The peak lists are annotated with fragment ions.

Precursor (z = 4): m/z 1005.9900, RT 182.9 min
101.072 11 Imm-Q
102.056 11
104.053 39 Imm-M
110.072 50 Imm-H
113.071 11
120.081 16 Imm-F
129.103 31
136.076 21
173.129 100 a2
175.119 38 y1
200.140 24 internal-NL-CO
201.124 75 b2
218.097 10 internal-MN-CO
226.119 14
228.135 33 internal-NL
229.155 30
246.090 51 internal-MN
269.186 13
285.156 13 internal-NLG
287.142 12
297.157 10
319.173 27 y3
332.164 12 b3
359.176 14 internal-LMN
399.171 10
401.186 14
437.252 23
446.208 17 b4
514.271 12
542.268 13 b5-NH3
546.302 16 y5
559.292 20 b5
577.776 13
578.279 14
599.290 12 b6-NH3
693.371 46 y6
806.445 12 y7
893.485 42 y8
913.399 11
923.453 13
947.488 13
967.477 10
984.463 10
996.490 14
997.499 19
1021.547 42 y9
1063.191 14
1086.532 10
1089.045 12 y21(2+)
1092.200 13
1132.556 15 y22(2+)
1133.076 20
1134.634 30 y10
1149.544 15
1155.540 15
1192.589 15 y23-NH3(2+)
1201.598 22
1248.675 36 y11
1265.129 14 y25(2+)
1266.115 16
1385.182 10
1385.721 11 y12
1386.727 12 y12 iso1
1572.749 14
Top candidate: SLMNLGMSSSLNQQGAHSALSSASTSSHNLQSIFNIGSR with an M+1 precursor
How sure: high
PTMs: none | Share of listed intensity explained: 65% | Protein's organism: Homo sapiens | Neutral mass: 4019.931 Da (M+1 peak) | Order not shown by the fragments: S1-L2, G6-Q14, G15-H17, A19-S27, N35-I36, G37-S38

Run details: The sample is from Homo sapiens. Sample conditions: material: peripheral blood mononuclear cells; treatment: inflammatory stimulation plus dexamethasone; extract: nuclear proteins; method: Q Exactive LC-MS/MS. Peptide fragmentation: HCD.